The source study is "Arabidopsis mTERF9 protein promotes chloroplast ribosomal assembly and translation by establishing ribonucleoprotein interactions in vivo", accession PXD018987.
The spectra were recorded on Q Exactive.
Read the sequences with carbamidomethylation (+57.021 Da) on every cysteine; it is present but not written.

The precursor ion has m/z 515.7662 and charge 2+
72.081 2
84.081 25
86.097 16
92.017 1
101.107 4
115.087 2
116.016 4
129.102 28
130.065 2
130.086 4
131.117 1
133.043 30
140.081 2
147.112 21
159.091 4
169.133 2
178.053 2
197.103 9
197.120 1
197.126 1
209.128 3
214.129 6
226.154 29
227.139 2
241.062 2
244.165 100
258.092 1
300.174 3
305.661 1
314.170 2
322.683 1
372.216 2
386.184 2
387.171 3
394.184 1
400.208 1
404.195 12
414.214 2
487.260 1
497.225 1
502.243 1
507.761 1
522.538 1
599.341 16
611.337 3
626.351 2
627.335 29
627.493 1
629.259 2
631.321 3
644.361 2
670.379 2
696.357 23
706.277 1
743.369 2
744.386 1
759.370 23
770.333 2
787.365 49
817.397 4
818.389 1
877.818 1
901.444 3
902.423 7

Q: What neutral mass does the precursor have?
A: 1029.518 Da, from (m/z − 1.00728) × 2.

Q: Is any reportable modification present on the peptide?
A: Negative.

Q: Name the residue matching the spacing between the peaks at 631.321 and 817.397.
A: Gap of 186.076 observed, consistent with residue mass 186.079 for tryptophan (W).

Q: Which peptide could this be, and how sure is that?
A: GRWNLCPK
Estimated probability: 0.99

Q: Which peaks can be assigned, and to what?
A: [(147.112, "y1"), (244.165, "y2"), (404.195, "y3"), (631.321, "y5"), (817.397, "y6"), (214.129, "b2"), (400.208, "b3"), (627.335, "b5"), (314.170, "b5++"), (787.365, "b6"), (394.184, "b6++"), (129.102, "y1-H2O"), (130.086, "y1-NH3"), (226.154, "y2-H2O"), (227.139, "y2-NH3"), (386.184, "y3-H2O"), (387.171, "y3-NH3"), (197.103, "b2-NH3"), (497.225, "b4-NH3"), (305.661, "b5-NH3++"), (770.333, "b6-NH3"), (372.216, "a3"), (599.341, "a5"), (759.370, "a6"), (258.092, "internal CP"), (414.214, "internal WNL"), (84.081, "imm. K-NH3"), (86.097, "imm. L/I"), (101.107, "imm. K"), (133.043, "imm. C(cam)"), (159.091, "imm. W"), (818.389, "y6 M+1")]